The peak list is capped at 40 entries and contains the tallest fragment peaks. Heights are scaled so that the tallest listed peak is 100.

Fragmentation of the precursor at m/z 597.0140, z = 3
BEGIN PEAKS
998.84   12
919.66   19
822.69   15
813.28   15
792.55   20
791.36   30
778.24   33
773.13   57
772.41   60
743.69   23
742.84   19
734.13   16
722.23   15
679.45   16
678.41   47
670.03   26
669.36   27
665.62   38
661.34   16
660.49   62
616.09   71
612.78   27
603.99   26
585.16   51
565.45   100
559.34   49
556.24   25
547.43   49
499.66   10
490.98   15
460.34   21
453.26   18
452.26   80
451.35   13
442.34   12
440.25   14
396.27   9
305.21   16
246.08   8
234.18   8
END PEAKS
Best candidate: [+57.0215]-GMTLVTPLQLLLFASK
Assignment confidence: 0.65
Next best: none
Fragment matches: 565.45 y5 or y10^2; 452.26 y4; 616.09 y11^2; 660.49 b6 or b12-H2O^2; 772.41 y14^2; 547.43 b10-H2O^2 or y5-H2O; 559.34 b5; 678.41 y6; 665.62 y12^2; 778.24 b14^2; 791.36 y7; 669.36 b12^2; 612.78 b11^2; 603.99 b11-H2O^2; 460.34 b4 or y8^2; 919.66 y8; 742.84 b13^2; 453.26 y4 isotope; 305.21 y3; 679.45 y6 isotope; 734.13 b13-H2O^2; 490.98 b9-H2O^2; 813.28 b15-H2O^2; 722.23 y13^2; 451.35 y8-H2O^2; 442.34 b4-H2O; 499.66 b9^2; 396.27 y7^2; 234.18 y2; 246.08 b2

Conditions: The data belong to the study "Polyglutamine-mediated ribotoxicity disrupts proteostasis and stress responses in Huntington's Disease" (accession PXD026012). Organisms in this study: Homo sapiens and Mus musculus. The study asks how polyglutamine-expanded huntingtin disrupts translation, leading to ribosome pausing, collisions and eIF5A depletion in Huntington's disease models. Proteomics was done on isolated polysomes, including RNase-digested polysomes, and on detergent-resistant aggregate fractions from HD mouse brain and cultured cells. Sample details: method: CID, ion trap MS/MS peak list (MaxQuant). Proteins were cut into peptides with trypsin. Fragments were measured at unit resolution, so match them within 0.5 m/z.